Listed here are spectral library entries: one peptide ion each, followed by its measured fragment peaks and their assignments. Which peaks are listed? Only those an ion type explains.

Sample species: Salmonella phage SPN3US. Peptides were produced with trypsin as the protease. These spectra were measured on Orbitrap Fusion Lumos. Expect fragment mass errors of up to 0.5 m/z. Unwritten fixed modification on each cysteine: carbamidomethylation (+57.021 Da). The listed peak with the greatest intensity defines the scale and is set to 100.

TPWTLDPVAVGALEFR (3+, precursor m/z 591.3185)
120.19 35.4 F immonium
171.17 18.4 a2
175.18 18.1 y1
199.20 13.9 b2
322.23 25.0 y2
385.25 16.5 b3
451.20 17.6 y3
564.27 24.7 y4
605.29 12.4 b12²⁺
635.32 21.0 y5
692.32 100.0 y6
693.32 44.1 y6+i
696.30 19.6 b6-H2O
714.31 50.0 b6
715.30 27.9 b6+i
791.39 24.0 y7
792.36 15.8 y7+i
811.34 11.5 b7
862.43 36.8 y8
863.41 21.7 y8+i
910.40 14.2 b8
981.40 14.6 b9
982.43 11.1 b9+i
Probability correct: 99%